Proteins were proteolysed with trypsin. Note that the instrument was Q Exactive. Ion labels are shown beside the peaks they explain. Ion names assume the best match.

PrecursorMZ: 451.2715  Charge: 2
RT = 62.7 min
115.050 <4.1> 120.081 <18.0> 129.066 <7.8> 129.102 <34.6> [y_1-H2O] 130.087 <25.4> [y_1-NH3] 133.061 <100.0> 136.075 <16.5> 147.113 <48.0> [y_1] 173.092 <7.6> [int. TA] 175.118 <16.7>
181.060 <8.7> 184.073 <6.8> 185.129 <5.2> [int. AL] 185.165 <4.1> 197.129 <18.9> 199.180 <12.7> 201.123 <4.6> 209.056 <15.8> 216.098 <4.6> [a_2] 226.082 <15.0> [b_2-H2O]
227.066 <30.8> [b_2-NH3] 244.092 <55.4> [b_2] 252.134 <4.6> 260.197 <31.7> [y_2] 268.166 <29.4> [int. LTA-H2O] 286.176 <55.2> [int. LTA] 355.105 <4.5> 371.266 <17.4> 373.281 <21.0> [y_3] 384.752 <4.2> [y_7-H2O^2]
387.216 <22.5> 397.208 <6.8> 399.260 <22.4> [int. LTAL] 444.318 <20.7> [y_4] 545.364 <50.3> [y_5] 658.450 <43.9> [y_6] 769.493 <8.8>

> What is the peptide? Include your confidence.
1. DQLTALIK [0.99]

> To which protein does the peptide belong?
RRM domain-containing protein (A0A3Q7ESL5), residues 68 to 75.

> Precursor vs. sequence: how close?
From the calculated m/z, 451.2713, an error of +0.5 ppm follows.

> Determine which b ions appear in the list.
b2.